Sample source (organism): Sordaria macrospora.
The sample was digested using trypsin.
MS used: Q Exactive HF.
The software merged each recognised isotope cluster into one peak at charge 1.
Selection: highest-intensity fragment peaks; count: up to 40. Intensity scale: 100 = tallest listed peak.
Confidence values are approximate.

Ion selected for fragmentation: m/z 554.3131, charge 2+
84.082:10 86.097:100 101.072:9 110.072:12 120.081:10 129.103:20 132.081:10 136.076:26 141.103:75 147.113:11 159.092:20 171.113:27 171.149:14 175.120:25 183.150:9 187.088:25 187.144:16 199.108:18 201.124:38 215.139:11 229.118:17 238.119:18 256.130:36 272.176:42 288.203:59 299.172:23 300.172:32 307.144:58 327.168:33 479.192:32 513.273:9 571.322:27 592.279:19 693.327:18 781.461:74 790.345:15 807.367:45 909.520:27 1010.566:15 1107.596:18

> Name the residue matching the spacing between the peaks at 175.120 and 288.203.
gap=113.083; residue=leucine or isoleucine (L/I); residue mass=113.084

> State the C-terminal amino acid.
It is arginine (R).

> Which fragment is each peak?
y1 +R 175.120 | y2 +L 288.203 | y5 +PAD 571.322 | y7 +PI 781.461 | y9 +GA 909.520 | y10 +T 1010.566 | b2 +PT 199.108 | b3 +G 256.130 | b4 +A 327.168 | b3-H2O 238.119 | a2 171.113 | a4 299.172 | int(DL-CO) 201.124 | int(DL) 229.118 | imm(L/I) 86.097

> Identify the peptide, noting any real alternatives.
  PTGAPIPADLR (confident)

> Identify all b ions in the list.
b2, b3 and b4.